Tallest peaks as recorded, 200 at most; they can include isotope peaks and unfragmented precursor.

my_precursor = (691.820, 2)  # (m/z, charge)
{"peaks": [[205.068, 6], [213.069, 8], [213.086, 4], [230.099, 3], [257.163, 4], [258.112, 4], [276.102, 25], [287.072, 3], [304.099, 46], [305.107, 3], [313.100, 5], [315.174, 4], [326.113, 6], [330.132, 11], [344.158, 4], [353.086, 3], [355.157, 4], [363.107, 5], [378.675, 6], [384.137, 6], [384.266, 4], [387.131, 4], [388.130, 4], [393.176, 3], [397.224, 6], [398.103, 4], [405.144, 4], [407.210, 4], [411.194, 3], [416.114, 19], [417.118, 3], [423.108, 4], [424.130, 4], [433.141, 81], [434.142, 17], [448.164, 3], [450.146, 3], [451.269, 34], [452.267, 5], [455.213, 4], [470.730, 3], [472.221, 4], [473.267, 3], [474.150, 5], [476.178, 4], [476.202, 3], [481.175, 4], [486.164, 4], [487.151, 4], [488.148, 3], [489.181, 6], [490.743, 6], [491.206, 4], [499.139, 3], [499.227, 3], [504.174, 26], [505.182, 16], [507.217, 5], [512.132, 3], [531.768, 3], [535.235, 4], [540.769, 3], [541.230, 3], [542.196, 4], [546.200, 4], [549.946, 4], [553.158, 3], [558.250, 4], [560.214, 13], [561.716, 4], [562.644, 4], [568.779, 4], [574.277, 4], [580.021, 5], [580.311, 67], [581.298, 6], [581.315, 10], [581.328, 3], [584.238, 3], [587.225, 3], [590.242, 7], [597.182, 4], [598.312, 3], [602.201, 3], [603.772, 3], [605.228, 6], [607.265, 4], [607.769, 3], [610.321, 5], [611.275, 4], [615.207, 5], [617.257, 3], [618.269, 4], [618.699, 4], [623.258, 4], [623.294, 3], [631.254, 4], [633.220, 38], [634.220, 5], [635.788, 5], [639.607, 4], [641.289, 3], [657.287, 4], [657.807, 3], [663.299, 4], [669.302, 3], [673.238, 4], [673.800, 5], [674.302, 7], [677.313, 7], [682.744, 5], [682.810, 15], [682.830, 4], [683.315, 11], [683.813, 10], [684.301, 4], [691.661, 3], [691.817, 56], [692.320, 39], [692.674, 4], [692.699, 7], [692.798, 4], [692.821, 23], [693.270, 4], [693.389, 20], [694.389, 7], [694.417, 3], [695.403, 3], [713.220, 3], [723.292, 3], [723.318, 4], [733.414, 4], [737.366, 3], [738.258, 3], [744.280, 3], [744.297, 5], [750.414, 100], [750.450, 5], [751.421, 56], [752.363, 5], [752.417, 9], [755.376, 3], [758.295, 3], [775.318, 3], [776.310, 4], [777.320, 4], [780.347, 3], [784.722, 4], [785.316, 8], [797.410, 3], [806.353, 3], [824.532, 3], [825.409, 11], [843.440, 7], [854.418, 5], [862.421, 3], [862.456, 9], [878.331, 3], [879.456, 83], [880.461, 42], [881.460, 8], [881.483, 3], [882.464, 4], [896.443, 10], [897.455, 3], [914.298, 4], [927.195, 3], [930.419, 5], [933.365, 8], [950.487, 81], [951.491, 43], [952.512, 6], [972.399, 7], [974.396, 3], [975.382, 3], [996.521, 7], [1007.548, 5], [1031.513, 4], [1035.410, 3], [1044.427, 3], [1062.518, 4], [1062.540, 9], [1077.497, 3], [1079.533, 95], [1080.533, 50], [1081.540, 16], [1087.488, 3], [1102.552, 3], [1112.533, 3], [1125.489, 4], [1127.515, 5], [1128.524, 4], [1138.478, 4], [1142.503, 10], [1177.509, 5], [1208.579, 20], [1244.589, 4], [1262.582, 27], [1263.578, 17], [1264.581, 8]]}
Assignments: 750.41 (y6), 1079.53 (y9), 879.46 (y7), 950.49 (y8), 433.14 (b3), 580.31 (y4), 751.42 (y6 isotope), 691.82 (precursor++), 1080.53 (y9 isotope), 304.10 (b2), 951.49 (y8 isotope), 880.46 (y7 isotope), 692.32 (precursor++ isotope), 633.22 (b5), 451.27 (y3), 504.17 (b4), 276.10 (a2), 1208.58 (y10), 434.14 (b3 isotope), 1081.54 (y9 2nd isotope), 682.81 (precursor-H2O++), 330.13 (internal EEA), 683.32 (precursor-H2O++ isotope), 683.81 (precursor-H2O++ 2nd isotope), 581.32 (y4 isotope), 752.42 (y6 2nd isotope), 881.46 (y7 2nd isotope), 785.32 (b7-H2O), 605.23 (a5), 634.22 (b5 isotope), 615.21 (b5-H2O), 476.18 (a4), 882.46 (y7 3rd isotope), 1062.52 (y9-NH3), 486.16 (b4-H2O), 405.14 (a3), 531.77 (y9-NH3++), 862.42 (y7-NH3)
Match: C(pam)EEAEGIEYLR
Confidence in the match: confident, 99%
PTMs: propionamide on C1 | Elemental formula: C58H91N15O22S | Intensity explained: 59% | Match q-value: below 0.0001 | From protein: Rap1 GTPase-activating protein 2 (RAP1GAP2, Q684P5) | Residues: 185-195 | Observed mass: 1381.625 Da | Residues the ladder does not order: G6-I7, Y9-R11

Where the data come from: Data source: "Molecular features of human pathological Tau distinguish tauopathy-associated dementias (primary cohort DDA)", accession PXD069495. Biological source: Homo sapiens. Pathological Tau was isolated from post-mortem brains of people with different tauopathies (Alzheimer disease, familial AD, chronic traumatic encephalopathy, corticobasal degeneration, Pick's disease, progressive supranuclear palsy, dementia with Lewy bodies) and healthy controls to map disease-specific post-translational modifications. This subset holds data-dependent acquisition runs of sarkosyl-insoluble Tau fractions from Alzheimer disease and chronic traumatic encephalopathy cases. The sample was digested using trypsin. The instrument in this experiment was timsTOF Pro.